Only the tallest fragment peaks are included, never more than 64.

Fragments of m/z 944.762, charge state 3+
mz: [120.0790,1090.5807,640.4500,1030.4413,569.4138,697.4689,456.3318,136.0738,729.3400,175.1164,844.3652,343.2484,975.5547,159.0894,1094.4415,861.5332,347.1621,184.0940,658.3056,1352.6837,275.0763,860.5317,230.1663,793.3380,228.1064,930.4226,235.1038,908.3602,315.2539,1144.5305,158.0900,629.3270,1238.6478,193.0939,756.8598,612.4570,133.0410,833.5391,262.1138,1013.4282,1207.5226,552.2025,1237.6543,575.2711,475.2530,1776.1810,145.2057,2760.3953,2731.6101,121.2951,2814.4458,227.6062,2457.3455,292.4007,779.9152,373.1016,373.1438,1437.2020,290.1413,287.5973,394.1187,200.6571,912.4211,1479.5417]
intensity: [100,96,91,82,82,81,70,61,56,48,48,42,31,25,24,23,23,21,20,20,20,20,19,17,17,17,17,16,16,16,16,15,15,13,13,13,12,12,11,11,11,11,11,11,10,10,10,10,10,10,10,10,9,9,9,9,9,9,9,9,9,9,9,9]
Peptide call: (+229.16)-LLLAGYDDFNC(+57.02)NIWDAM(+15.99)K(+100.02)GDR
Conf.: good
Runners-up: none
PTMs: a TMT 6/10/11-plex tag on the N-terminus, carbamidomethylation on C11, oxidation on M17 and succinylation on K18; Chemical formula: C121[13C]4H187N30[15N]O40S2; Theoretical neutral mass: 2831.3098 Da; Intensity explained: 77%; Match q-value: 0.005; Residues the ladder does not order: N10-N12, A16-M17
Assigned peaks:
- imm F, 120.08
- imm C(cam), 133.04
- imm Y, 136.07
- y1-NH3, 158.09
- imm W, 159.09
- y1, 175.12
- intact tag, 230.17
- FN internal, 262.11
- NC(+57.02) internal, 275.08
- y2, 290.14
- a1, 315.25
- b1, 343.25
- y3, 347.16
- WDA internal, 373.14
- YDD internal, 394.12
- b2, 456.33
- b3, 569.41
- y4, 575.27
- a4, 612.46
- b4, 640.45
- y5-CH4SO, 658.31
- b5, 697.47
- y6-CH4SO, 729.34
- y6, 793.34
- y7-CH4SO, 844.37
- b6, 860.53
- y7, 908.36
- b7, 975.55
- y8-CH4SO, 1030.44
- b8, 1090.58
- y8, 1094.44
- y9, 1207.52
- b9, 1237.65
- b9 isotope, 1238.65

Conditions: Material from Mus musculus was analysed. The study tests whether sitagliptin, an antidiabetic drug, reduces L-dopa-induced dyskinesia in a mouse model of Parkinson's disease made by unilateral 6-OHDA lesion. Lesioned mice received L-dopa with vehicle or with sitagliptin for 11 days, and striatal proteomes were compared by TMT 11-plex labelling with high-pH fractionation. Sample conditions: run type: fraction series; material: striatum; mixed conditions: vehicle + L-dopa and sitagliptin + L-dopa; fraction: fraction 05. Enzyme: trypsin. Setup: Orbitrap Exploris 240, HCD.